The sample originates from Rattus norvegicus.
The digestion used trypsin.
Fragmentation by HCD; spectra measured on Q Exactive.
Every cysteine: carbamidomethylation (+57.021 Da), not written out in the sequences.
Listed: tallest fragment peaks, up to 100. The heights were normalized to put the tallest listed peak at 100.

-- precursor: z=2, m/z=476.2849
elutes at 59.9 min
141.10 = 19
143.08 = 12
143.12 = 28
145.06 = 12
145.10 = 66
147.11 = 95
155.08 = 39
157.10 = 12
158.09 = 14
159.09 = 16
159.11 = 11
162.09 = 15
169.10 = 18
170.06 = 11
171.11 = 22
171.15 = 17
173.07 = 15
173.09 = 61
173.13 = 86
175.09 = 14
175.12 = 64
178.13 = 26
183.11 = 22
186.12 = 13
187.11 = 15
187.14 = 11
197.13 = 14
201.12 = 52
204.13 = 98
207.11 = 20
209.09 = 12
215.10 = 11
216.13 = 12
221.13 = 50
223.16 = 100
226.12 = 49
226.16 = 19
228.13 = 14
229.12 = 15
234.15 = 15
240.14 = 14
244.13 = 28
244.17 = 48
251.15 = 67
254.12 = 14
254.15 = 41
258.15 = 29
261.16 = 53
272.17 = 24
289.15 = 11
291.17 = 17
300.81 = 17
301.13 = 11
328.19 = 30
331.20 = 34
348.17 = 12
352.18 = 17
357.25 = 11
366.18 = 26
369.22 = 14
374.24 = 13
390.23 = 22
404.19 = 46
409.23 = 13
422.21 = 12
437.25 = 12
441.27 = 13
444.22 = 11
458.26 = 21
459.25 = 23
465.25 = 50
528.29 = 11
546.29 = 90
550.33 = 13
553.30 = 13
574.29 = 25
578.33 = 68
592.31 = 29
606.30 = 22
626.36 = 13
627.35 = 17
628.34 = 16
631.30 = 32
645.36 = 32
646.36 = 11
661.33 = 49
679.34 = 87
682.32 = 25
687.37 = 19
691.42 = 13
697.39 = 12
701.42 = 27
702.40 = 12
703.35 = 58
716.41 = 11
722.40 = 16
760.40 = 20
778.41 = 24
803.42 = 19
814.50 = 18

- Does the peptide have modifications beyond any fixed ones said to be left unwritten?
  No modifications to list.

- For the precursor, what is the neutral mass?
  A neutral mass of 950.555 Da follows from (m/z − 1.00728) × 2.

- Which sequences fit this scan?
  HIDVLINK [confident]

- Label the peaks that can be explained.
    147.11 y1
  223.16 a2
  244.13 y2-NH3
  244.17 y4^2+
  251.15 b2
  261.16 y2
  328.19 int IDV
  348.17 b3-H2O
  366.18 b3
  374.24 y3
  437.25 a4
  441.27 int IDVL
  465.25 b4
  550.33 a5
  578.33 b5
  691.42 b6
  701.42 y6
  814.50 y7

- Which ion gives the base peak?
  m/z 223.16 is due to a2, that is, the first 2 residues (HI), charge 1+, minus CO.

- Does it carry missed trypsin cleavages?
  No site was missed.

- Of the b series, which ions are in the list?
  b2, b3, b4, b5 and b6.

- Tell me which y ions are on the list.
  y1, y2, y3, y4, y6 and y7.